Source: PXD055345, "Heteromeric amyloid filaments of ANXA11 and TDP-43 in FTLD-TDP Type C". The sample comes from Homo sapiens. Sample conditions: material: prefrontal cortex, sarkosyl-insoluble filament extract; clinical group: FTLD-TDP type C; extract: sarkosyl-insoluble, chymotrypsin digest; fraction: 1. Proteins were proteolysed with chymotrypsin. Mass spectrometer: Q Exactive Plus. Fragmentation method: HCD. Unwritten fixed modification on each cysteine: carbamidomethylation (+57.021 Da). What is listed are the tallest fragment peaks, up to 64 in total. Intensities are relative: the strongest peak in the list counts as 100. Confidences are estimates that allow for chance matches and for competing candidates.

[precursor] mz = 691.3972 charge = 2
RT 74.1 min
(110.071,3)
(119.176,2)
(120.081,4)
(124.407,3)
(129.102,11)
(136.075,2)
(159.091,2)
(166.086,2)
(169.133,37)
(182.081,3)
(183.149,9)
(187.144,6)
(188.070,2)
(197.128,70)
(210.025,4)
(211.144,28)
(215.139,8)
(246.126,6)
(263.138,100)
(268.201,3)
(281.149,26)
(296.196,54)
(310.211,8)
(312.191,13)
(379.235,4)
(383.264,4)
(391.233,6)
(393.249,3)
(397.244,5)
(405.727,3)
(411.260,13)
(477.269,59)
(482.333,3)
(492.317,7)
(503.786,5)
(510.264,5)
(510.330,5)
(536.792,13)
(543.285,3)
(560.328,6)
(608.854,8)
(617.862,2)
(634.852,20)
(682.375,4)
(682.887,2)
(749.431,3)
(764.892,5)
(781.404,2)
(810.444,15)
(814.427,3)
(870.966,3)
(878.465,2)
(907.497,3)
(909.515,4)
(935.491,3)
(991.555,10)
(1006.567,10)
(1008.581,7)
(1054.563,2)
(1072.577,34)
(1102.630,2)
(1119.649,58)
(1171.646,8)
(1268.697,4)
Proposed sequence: IPVPARDLEKPF - confident
Molecular formula: C65H104N16O17
Theoretical neutral mass: 1380.7765 Da
Matched intensity: 57%
Source protein: Elongation factor Tu, mitochondrial (TUFM, P49411)
Peak assignments:
imm(F): 120.08
y1: 166.09
internal-PV-CO: 169.13
a2: 183.15
internal-PV: 197.13
b2: 211.14
y2: 263.14
b3: 310.21
y3: 391.23
y9++: 536.79
b10++: 560.33
b11++: 608.85
y11++: 634.85
parent-NH3++: 682.89
b7: 749.43
b9: 991.56
y9-H2O: 1054.56
y9: 1072.58
b10-NH3: 1102.63
b10: 1119.65
y10: 1171.65
y11: 1268.70